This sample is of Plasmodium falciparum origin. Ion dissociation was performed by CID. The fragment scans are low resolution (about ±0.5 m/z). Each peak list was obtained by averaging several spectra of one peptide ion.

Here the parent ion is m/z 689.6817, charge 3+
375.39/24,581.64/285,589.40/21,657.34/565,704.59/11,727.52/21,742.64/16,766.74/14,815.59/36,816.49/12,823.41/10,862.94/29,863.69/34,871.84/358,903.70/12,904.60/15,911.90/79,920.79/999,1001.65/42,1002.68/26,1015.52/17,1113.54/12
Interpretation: NIPLKEMKS(ph)NENTIISR
Assignment confidence: favoured
Lower-ranked matches: NIPLKEMKSNENT(ph)IISR [outside chance]; NIPLKEMKSNENTIIS(ph)R [outside chance]
The doubt is over which residue is modified.
Fragment ions (top candidate): y3 375.39 | y15-H3PO4^3+ or y14^3+ 581.64 | y5 589.40 | precursor-H3PO4^3+ 657.34 | y14-H2O^2+ 862.94 | y14^2+ 871.84 | y15^2+ 920.79 | y9-H3PO4 1015.52 | y9 1113.54